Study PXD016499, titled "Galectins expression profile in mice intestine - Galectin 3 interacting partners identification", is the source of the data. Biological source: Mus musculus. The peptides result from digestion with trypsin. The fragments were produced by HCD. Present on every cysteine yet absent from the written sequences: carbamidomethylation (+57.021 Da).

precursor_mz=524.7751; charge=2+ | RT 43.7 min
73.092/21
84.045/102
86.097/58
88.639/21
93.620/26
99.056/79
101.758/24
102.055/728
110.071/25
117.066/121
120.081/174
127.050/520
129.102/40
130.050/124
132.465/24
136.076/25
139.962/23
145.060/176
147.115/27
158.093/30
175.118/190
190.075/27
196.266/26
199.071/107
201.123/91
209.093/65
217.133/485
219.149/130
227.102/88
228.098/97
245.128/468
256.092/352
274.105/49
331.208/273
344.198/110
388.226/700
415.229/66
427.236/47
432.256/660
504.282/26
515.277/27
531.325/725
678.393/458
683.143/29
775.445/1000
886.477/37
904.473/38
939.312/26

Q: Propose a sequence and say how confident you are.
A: GSEPFVTGVR
Certainty: 0.99
Other candidates: none

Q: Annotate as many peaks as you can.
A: 175.12 = y1 | 331.21 = y3 | 432.26 = y4 | 531.33 = y5 | 678.39 = y6 | 775.45 = y7 | 388.23 = y7++ | 145.06 = b2 | 274.11 = b3 | 158.09 = y1-NH3 | 415.23 = y4-NH3 | 886.48 = y8-H2O | 127.05 = b2-H2O | 256.09 = b3-H2O | 117.07 = a2 | 201.12 = int. VT | 209.09 = int. EP-H2O | 217.13 = int. PF-CO | 227.10 = int. EP | 245.13 = int. PF | 344.20 = int. PFV | 84.05 = imm. E-H2O | 102.06 = imm. E | 120.08 = imm. F

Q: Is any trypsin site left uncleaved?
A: No site was missed.

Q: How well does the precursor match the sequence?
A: Compared with the calculated m/z (524.7747), the error amounts to +0.7 ppm.

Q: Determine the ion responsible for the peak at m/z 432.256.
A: The ion y4 accounts for m/z 432.256: the last 4 residues (TGVR), charge 1+.